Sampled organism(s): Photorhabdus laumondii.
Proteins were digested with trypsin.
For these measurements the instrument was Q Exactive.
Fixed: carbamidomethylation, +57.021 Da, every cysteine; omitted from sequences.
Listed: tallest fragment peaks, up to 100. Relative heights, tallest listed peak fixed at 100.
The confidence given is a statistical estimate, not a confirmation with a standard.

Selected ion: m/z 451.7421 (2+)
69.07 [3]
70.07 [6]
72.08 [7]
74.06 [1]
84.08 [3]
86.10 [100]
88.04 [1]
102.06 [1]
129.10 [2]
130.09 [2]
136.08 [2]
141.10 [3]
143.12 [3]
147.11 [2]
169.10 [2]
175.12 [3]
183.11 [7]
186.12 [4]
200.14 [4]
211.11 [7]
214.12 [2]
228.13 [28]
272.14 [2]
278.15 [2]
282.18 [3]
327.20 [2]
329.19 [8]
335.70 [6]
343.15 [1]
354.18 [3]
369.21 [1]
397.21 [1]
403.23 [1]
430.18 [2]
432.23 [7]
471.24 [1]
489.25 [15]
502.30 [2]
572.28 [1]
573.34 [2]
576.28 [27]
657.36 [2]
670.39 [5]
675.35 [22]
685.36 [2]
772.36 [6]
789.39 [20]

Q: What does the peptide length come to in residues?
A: Residues: 9.

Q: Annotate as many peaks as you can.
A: 86.10 L/I immonium, 228.13 b2, 576.28 y6, 675.35 y7, 789.39 y8, 489.25 y5, 432.23 y4, 211.11 b2-NH3, 72.08 V immonium, 70.07 P immonium, 772.36 y8-NH3, 200.14 a2, 186.12 internal NV-CO, 84.08 K-NH3 immonium, 278.15 y2, 147.11 y1, 129.10 y1-H2O, 214.12 internal NV, 130.09 y1-NH3, 327.20 b3, 397.21 b4-NH3, 343.15 internal GPGM

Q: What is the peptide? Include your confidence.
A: INVSGPGMK
Posterior probability: 0.99
Other candidates: none

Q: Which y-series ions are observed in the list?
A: y1, y2, y4, y5, y6, y7 and y8.

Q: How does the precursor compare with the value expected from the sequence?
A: Theoretical m/z = 451.7418, thus error = +0.6 ppm.

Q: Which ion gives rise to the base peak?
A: The peak at m/z 86.10 is L/I immonium: the immonium ion of leucine or isoleucine.